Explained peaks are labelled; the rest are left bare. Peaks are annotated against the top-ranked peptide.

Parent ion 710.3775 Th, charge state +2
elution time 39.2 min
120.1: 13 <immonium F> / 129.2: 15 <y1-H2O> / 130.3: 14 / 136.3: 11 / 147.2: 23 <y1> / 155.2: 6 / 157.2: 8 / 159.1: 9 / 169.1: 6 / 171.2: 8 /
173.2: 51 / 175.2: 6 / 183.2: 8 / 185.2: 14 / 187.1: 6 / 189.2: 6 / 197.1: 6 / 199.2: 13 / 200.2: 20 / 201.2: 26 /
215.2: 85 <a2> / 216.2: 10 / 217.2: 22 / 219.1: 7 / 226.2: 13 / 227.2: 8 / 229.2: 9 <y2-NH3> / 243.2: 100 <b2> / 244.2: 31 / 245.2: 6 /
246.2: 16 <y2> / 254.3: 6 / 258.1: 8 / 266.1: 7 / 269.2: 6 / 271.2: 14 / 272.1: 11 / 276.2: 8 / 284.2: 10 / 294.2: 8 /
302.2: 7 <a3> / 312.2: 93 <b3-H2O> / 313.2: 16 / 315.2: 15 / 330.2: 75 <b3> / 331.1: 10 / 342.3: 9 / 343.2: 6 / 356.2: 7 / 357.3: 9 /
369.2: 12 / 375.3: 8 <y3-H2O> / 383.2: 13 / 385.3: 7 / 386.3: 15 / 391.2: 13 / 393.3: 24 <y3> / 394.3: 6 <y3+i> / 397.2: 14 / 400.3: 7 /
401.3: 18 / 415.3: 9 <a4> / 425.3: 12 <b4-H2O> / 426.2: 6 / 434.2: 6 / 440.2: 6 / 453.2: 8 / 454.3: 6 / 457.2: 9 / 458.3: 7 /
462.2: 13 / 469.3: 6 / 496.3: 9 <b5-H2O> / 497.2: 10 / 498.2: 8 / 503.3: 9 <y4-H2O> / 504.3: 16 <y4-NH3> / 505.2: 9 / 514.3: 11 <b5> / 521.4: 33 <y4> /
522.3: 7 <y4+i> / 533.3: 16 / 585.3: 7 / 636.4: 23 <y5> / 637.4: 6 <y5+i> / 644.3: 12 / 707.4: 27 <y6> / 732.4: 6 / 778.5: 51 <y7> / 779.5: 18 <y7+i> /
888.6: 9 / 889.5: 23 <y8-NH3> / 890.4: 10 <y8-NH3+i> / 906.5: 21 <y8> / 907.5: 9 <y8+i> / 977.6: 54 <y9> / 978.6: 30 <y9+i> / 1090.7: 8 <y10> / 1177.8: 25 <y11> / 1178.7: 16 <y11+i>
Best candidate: IESIAQAADQFVK
Confidence: 0.99
Calculated mass: 1418.7405 Da
Matched intensity: 56%
Bonds covered: 11 of 12
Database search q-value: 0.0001
Taxon: Apis mellifera
Neutral mass: 1418.740 Da

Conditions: The biological source of the sample is Apis mellifera. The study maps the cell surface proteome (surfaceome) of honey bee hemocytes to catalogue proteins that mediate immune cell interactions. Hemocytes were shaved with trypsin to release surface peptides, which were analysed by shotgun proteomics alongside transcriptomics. Experimental condition: material: hemocytes; extract: cell-surface tryptic shaving peptides. The digesting enzyme was trypsin. The fragmentation method was HCD, and the measurements were made on Orbitrap Exploris 240. Low-resolution MS/MS; allow 0.5 m/z on fragment masses.